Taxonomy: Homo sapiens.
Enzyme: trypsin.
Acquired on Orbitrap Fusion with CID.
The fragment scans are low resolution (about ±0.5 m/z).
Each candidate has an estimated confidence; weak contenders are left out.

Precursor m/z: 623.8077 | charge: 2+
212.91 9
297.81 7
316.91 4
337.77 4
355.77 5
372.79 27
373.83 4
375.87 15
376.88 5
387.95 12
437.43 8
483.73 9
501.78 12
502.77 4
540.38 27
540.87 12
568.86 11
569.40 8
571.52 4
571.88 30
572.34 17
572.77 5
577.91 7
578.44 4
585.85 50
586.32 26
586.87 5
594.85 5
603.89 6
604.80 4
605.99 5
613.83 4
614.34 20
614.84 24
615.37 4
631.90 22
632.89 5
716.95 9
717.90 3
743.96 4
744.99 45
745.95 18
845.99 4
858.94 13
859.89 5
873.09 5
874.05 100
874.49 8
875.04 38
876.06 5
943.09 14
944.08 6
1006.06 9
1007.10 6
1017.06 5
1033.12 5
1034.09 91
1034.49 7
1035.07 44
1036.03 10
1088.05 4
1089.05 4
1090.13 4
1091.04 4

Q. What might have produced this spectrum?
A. (tmt)-SAPFIEC(cam)HG
P(correct): 0.99

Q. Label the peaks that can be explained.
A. {"y2": 212.91, "b1": 316.91, "y3": 372.79, "y3 isotope": 373.83, "b2": 387.95, "y4-H2O": 483.73, "y4": 501.78, "y4 isotope": 502.77, "b8++": 585.85, "prec-H2O++": 614.34, "y5": 614.84, "b4": 631.90, "b4 isotope": 632.89, "y6-H2O": 743.96, "b5": 744.99, "b5 isotope": 745.95, "y7": 858.94, "y7 isotope": 859.89, "b6": 874.05, "a7": 1006.06, "b7": 1034.09}